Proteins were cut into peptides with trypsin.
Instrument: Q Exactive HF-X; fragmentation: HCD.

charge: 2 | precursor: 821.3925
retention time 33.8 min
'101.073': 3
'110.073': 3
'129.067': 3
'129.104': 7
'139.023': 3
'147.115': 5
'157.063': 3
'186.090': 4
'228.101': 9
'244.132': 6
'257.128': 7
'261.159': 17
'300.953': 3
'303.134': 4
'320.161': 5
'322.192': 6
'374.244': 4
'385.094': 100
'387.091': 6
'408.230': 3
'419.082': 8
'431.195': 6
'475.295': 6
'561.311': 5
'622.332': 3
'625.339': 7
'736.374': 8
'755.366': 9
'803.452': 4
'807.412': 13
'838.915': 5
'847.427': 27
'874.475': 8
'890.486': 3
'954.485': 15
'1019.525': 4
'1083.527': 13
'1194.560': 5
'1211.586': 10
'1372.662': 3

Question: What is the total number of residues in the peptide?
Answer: Number of residues: 15.

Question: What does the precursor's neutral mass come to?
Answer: 1640.770 Da, i.e. (m/z − 1.00728) × 2.

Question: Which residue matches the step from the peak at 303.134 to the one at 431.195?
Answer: The interval measures 128.061 and matches glutamine (Q), residue mass 128.059.

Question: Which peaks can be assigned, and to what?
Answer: {"y1": 147.115, "y2": 261.159, "y3": 374.244, "y4": 475.295, "y5": 622.332, "y6": 736.374, "y7": 807.412, "y8": 954.485, "y9": 1083.527, "y10": 1211.586, "b4": 303.134, "b5": 431.195, "y1-H2O": 129.104, "y2-NH3": 244.132, "y8-CH4SO": 890.486, "y9-CH4SO": 1019.525, "y10-NH3": 1194.560, "b2-H2O": 157.063, "b3-H2O": 228.101, "int AGQ": 257.128, "immonium Q": 101.073}

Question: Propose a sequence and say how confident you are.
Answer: SSAGQQEFANM(ox)TINK
Chance of being right: 99%

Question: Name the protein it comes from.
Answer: Foldase protein PrsA (prsA, A0AB35FX26, Leuconostoc gelidum), residues 48 to 62 (shared; other genes: 1).

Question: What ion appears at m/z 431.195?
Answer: m/z 431.195 is assigned as b5, that is, the first 5 residues (SSAGQ), charge 1+.

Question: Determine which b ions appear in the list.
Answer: b4 and b5.

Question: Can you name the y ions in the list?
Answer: y1, y2, y3, y4, y5, y6, y7, y8, y9 and y10.